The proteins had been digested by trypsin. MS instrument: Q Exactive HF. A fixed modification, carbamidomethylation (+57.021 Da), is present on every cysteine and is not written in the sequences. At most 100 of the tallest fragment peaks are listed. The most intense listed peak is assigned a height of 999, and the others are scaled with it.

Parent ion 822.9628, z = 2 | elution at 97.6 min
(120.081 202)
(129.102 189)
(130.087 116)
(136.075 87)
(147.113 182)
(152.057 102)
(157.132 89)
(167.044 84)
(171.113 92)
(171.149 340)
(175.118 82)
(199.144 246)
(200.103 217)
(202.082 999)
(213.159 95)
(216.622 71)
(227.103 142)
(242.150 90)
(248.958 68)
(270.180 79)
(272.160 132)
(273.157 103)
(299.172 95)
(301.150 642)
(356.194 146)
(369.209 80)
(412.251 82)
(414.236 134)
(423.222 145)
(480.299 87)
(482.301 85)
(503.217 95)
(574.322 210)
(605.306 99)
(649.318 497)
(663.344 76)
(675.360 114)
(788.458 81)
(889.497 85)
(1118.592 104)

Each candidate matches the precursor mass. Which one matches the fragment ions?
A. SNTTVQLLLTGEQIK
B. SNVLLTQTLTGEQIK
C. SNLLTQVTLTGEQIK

(B)

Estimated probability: 0.99
Identified fragments: y(1)-H2O (129.102), y(1)-NH3 (130.087), y(1) (147.113), b(2) (202.082), internal VL (213.159), internal QI (242.150), internal LTG (272.160), a(3) (273.157), b(3) (301.150), b(4) (414.236), y(5) (574.322), y(6) (675.360), y(7) (788.458), y(8) (889.497), y(10) (1118.592)